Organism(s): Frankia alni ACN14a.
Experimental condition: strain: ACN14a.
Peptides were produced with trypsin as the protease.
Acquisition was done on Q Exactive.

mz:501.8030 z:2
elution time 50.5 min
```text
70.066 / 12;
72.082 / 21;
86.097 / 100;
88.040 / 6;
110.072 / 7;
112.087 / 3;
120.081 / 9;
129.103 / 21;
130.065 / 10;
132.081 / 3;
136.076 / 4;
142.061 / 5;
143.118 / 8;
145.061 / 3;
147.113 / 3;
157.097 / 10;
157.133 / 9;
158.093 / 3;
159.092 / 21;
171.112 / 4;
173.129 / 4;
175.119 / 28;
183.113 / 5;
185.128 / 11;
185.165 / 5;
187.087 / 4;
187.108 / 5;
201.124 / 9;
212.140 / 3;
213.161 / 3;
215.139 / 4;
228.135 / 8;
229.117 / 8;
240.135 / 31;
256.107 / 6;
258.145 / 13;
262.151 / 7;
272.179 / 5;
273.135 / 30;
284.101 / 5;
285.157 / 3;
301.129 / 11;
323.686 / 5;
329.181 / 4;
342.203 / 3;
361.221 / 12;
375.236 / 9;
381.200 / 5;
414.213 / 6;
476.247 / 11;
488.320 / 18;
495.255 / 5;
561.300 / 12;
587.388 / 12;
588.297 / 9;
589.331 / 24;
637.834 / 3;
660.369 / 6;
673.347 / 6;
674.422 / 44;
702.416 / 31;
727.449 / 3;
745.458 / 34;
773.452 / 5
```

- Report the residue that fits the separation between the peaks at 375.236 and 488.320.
  The gap is 113.084, which matches leucine or isoleucine (L/I), residue mass 113.084.

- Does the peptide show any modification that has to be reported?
  Nope.

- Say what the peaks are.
  72.082 = imm V, 86.097 = imm L/I, 112.087 = imm R-NH3, 145.061 = b2, 157.133 = LA-CO internal, 158.093 = y1-NH3, 173.129 = SL-CO internal, 175.119 = y1, 183.113 = SL-H2O internal, 185.128 = LA internal, 185.165 = VL-CO internal, 187.108 = SV internal, 201.124 = SL internal, 213.161 = VL internal, 240.135 = b3-H2O, 258.145 = b3, 262.151 = y2, 329.181 = b4, 375.236 = y3, 488.320 = y4, 587.388 = y5, 674.422 = y6, 727.449 = y7-H2O, 745.458 = y7

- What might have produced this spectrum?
  GSLASVLLSR
Conf.: high
Other possibilities: nothing close
Probably co-isolated: LDLVSELGR, 2+, precursor 501.29. Ions: 229.117 = b2, 342.203 = b3, 561.300 = y5, 660.369 = y6, 773.452 = y7